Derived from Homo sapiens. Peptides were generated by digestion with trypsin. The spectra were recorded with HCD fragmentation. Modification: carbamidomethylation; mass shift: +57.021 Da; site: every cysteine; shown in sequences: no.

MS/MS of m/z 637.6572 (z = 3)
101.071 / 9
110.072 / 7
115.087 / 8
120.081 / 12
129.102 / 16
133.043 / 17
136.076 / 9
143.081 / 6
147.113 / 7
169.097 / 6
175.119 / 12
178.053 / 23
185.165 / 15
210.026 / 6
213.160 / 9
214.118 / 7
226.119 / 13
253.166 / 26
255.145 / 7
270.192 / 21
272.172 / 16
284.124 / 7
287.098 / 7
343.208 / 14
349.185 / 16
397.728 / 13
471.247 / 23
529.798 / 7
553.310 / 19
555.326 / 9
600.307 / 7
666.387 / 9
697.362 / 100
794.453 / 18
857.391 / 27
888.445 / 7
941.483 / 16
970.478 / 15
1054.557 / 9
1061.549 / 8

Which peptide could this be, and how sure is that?
#1 IRPGELQM[Oxidation]LCPQEAPR, secure, 99%

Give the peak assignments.
101.071 → Q immonium
133.043 → C(cam) immonium
169.097 → AP internal
175.119 → y1
226.119 → PQ internal
253.166 → b2-NH3
255.145 → y2-NH3
270.192 → b2
272.172 → y2
284.124 → PGE internal
343.208 → y3
349.185 → y6(2+)
397.728 → b7(2+)
471.247 → b8(2+)
553.310 → b5
600.307 → y5
666.387 → b6
697.362 → y6
794.453 → b7
857.391 → y7
941.483 → b8
970.478 → y8
1054.557 → b9